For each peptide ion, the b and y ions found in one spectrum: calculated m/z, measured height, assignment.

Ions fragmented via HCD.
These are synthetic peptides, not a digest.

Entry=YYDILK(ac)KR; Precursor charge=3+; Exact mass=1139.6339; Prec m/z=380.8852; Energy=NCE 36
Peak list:
175.119 40% <y1> / 237.163 4% <y3²⁺> / 293.705 16% <y4²⁺> / 303.214 24% <y2> / 327.134 2% <b2> / 350.247 8% <y5²⁺> /
407.761 5% <y6²⁺> / 442.161 4% <b3> / 473.319 70% <y3> / 489.293 2% <y7²⁺> / 586.404 100% <y4> / 699.488 34% <y5> /
814.515 34% <y6>
$$$$

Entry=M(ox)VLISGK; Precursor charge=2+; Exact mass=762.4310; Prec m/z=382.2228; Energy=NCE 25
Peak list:
147.113 7% <y1> / 204.134 11% <y2> / 247.111 27% <b2> / 259.171 4% <y5²⁺> / 291.166 51% <y3> / 360.195 19% <b3> /
404.250 47% <y4> / 473.279 2% <b4> / 517.334 100% <y5> / 616.403 18% <y6>
$$$$

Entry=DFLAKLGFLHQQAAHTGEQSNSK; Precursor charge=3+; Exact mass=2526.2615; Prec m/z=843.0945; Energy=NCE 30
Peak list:
147.113 11% <y1> / 234.145 17% <y2> / 263.103 100% <b2> / 348.188 12% <y3> / 376.187 78% <b3> / 435.220 16% <y4> /
447.224 36% <b4> / 494.228 12% <y9²⁺> / 563.278 11% <y5> / 571.821 10% <b10²⁺> / 635.851 15% <b11²⁺> / 688.403 27% <b6> /
693.324 13% <y13²⁺> / 699.880 6% <b12²⁺> / 735.399 10% <b13²⁺> / 749.342 28% <y7> / 761.853 22% <y14²⁺> / 770.917 9% <b14²⁺> /
818.395 12% <y15²⁺> / 839.447 4% <b15²⁺> / 850.390 42% <y8> / 889.970 4% <b16²⁺> / 891.930 14% <y16²⁺> / 920.440 88% <y17²⁺> /
976.982 92% <y18²⁺> / 987.449 30% <y9> / 1005.577 6% <b9> / 1041.030 51% <y19²⁺> / 1058.486 23% <y10> / 1076.548 51% <y20²⁺> /
1129.523 22% <y11> / 1133.090 11% <y21²⁺> / 1142.636 12% <b10> / 1147.569 6% <b21²⁺> / 1257.582 12% <y12> / 1385.640 4% <y13>
$$$$

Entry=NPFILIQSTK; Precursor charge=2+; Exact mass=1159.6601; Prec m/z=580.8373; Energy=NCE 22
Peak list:
147.113 4% <y1> / 212.103 25% <b2> / 248.160 4% <y2> / 335.193 18% <y3> / 345.213 2% <y6²⁺> / 359.171 41% <b3> /
401.755 1% <y7²⁺> / 463.251 25% <y4> / 472.255 30% <b4> / 475.289 28% <y8²⁺> / 523.816 88% <y9²⁺> / 576.335 50% <y5> /
585.340 18% <b5> / 689.419 100% <y6> / 698.424 7% <b6> / 802.503 44% <y7> / 826.482 5% <b7> / 913.514 1% <b8> /
949.572 27% <y8> / 1046.625 1% <y9>
$$$$

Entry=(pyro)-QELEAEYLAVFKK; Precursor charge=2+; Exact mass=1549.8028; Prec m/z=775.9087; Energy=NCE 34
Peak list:
147.113 18% <y1> / 241.082 11% <b2> / 275.208 34% <y2> / 354.166 100% <b3> / 422.276 72% <y3> / 434.768 5% <y7²⁺> /
483.209 75% <b4> / 499.289 2% <y8²⁺> / 521.345 37% <y4> / 534.808 13% <y9²⁺> / 554.246 41% <b5> / 592.382 58% <y5> /
599.329 6% <y10²⁺> / 655.871 4% <y11²⁺> / 683.288 39% <b6> / 705.466 42% <y6> / 846.352 15% <b7> / 868.529 70% <y7> /
959.436 5% <b8> / 997.572 61% <y8> / 1030.473 2% <b9> / 1068.609 79% <y9> / 1197.651 28% <y10> / 1310.735 2% <y11>
$$$$

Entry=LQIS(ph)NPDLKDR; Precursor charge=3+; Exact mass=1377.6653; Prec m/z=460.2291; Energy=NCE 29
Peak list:
175.119 43% <y1> / 242.150 87% <b2> / 266.166 52% <y4²⁺> / 290.146 31% <y2> / 355.234 5% <b3> / 372.206 98% <y6²⁺> /
418.241 49% <y3> / 429.227 13% <y7²⁺> / 512.727 6% <y8²⁺> / 531.325 55% <y4> / 646.352 26% <y5> / 743.405 100% <y6> /
857.448 7% <y7>
$$$$

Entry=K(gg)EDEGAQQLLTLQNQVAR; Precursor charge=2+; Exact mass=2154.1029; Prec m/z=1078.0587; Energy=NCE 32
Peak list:
175.119 12% <y1> / 246.156 14% <y2> / 345.224 9% <y3> / 372.188 13% <b2> / 473.283 8% <y4> / 487.215 16% <b3> /
587.326 27% <y5> / 616.257 16% <b4> / 642.375 2% <y11²⁺> / 673.279 6% <b5> / 715.385 46% <y6> / 744.316 16% <b6> /
828.469 45% <y7> / 872.374 15% <b7> / 929.516 100% <y8> / 1000.433 9% <b8> / 1042.600 86% <y9> / 1113.517 11% <b9> /
1155.684 57% <y10> / 1226.601 8% <b10> / 1283.743 56% <y11> / 1327.649 5% <b11> / 1411.802 43% <y12> / 1440.733 3% <b12> /
1482.839 19% <y13> / 1539.860 37% <y14> / 1568.792 2% <b13> / 1668.903 13% <y15> / 1783.930 16% <y16> / 1912.972 4% <y17>
$$$$